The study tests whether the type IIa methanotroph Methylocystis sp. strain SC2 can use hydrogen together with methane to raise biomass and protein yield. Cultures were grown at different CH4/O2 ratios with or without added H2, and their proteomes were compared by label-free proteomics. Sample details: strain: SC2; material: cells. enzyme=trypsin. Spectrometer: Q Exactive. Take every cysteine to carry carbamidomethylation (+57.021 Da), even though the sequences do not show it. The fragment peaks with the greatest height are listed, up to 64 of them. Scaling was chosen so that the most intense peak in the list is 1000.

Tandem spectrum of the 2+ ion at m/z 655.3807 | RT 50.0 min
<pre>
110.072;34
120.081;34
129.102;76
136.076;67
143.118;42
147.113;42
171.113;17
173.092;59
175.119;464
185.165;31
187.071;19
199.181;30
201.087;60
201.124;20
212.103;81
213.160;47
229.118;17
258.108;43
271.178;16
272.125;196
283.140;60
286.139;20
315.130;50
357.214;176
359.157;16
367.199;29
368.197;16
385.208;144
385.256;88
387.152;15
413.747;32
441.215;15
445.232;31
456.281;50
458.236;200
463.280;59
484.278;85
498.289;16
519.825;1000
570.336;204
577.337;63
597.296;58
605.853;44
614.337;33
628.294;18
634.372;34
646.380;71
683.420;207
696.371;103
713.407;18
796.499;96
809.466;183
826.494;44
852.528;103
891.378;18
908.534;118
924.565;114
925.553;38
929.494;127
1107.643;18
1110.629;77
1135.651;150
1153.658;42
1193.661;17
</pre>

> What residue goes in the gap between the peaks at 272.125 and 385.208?
It works out to 113.083, which fits leucine or isoleucine (L/I) (residue mass 113.084).

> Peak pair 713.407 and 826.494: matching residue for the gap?
The interval measures 113.087 and matches leucine or isoleucine (L/I), residue mass 113.084.

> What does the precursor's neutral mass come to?
1308.747 Da, found by subtracting 1.00728 from the m/z and multiplying the difference by 2.

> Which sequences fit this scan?
VGDIVLVRPGER - 0.99

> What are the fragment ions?
a2: 129.102
y1: 175.119
int. IV-CO: 185.165
int. GE: 187.071
int. DI-CO: 201.124
int. IV: 213.160
int. DI: 229.118
b3: 272.125
int. GDI: 286.139
a4: 357.214
b4-H2O: 367.199
b4: 385.208
y7++: 413.747
y4-NH3: 441.215
a5: 456.281
y4: 458.236
y8++: 463.280
b5: 484.278
y9++: 519.825
y10++: 577.337
y11++: 605.853
y5: 614.337
parent-H2O++: 646.380
y6-NH3: 696.371
y6: 713.407
y7-NH3: 809.466
y7: 826.494
b8: 852.528
y8-NH3: 908.534
y8: 925.553
b11: 1135.651
y10: 1153.658
y11-NH3: 1193.661

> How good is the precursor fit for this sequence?
The theoretical m/z is 655.3830, which gives an error of -3.5 ppm.

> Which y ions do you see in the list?
y1, y4, y5, y6, y7, y8, y9, y10 and y11.